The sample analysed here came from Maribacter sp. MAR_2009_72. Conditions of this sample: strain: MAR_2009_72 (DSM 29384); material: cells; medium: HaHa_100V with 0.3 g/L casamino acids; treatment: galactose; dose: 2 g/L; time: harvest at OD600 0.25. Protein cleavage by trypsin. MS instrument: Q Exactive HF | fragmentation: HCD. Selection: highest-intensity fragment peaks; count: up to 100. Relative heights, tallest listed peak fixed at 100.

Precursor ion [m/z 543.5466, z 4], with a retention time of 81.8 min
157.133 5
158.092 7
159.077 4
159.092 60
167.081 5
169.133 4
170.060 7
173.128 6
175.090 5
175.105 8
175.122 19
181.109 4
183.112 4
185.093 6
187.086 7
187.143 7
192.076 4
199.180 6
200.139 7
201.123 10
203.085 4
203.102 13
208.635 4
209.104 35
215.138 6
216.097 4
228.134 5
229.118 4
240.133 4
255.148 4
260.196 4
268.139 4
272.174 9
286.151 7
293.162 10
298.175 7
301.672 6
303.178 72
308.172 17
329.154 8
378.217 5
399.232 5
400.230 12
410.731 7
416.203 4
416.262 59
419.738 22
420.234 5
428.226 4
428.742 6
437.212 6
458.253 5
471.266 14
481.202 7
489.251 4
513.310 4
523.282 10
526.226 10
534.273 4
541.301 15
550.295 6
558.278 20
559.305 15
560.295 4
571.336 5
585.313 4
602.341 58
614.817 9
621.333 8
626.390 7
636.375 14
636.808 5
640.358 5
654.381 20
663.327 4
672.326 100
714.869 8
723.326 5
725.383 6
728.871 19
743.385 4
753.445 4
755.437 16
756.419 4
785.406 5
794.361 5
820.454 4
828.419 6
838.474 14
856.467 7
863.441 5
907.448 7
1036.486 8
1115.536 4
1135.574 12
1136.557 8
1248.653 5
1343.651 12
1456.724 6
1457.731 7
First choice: AHVELALEHDIDLLWIGAR (prob. 99%)
Modified residues: none
Error: +1.8 ppm
Intensity explained: 57%
Protein match: chorismate mutase (SAMN05192540_0382, A0A1H4JHV5)
Position in protein: 93-111
Observed mass: 2170.157 Da
Fragment assignments: 158.09 (y1-NH3), 159.09 (Imm-W), 175.12 (y1), 181.11 (a2), 201.12 (int(VE-CO)), 208.64 (y4²⁺), 209.10 (b2), 229.12 (int(VE)), 286.15 (y3-NH3), 293.16 (y5-NH3²⁺), 301.67 (y5²⁺), 303.18 (y3), 308.17 (b3), 399.23 (y4-NH3), 416.26 (y4), 428.23 (int(WIGA)), 437.21 (b4), 481.20 (int(HDID)), 541.30 (y14³⁺), 550.30 (b5), 558.28 (b10²⁺), 585.31 (y5-NH3), 602.34 (y5), 614.82 (b11²⁺), 621.33 (b6), 663.33 (b12-H2O²⁺), 672.33 (b12²⁺), 728.87 (b13²⁺), 785.41 (b14²⁺), 1115.54 (b10), 1343.65 (b12), 1456.72 (b13), 1457.73 (b13 iso1)